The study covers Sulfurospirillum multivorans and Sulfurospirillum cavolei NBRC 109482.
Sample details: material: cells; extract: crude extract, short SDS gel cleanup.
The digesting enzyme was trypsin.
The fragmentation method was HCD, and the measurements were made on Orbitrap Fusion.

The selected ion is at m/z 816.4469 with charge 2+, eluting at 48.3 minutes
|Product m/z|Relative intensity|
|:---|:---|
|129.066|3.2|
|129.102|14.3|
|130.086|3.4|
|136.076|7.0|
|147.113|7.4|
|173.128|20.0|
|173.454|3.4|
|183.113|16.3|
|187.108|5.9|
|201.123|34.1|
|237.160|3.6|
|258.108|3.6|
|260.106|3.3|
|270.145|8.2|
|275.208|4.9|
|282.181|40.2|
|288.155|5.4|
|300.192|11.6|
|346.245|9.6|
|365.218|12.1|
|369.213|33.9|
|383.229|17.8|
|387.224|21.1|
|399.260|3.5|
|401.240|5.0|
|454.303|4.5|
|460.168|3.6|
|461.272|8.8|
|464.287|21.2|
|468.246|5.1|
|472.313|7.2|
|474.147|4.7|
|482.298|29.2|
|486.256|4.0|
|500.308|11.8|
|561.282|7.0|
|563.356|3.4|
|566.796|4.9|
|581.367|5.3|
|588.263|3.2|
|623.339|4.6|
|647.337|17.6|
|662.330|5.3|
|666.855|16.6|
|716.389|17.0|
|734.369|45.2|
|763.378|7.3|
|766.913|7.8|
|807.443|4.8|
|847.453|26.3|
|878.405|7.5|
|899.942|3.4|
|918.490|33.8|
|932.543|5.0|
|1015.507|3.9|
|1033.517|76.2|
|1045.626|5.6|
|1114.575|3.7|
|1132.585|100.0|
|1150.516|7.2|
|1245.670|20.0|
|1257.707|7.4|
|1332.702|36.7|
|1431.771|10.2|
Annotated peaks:
y1 +K 147.113
y2 +K 275.208
y3 +A 346.245
y4 +D 461.272
y6 +GE 647.337
y7 +S 734.369
y8 +I 847.453
y9 +A 918.490
y10 +D 1033.517
y11 +V 1132.585
y11^2 566.796
y12 +I 1245.670
y12^2 623.339
y13 +S 1332.702
y13^2 666.855
y14 +V 1431.771
y14^2 716.389
y15^2 +T 766.913
b2 +VT 201.123
b3 +V 300.192
b4 +S 387.224
b5 +I 500.308
y1-18 129.102
y1-17 130.086
y10-18 1015.507
y11-18 1114.575
b2-18 183.113
b3-18 282.181
b4-18 369.213
b5-18 482.298
b6-18 581.367
a2 173.128
a5 472.313
parent-18^2 807.443
internal VS 187.108
internal TVS-18 270.145
internal TVS 288.155
internal VSIV 399.260
internal TVSI 401.240
Proposed sequence: VTVSIVDAISGEDAKK
Reliability: very high
Not ruled out: none in contention
Chemical formula: C70H122N18O26
Mass error: +0.9 ppm
Explained intensity: 82%
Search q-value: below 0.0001
Observed mass: 1630.879 Da
Another precursor seems to contribute: AGMYVEPHTLTVGSQDTTGPMTR, charge 3, m/z 817.06; its peaks: b2 129.066, b3 260.106, y5 561.282, y6 662.330, y7 763.378, y8 878.405, y11 1150.516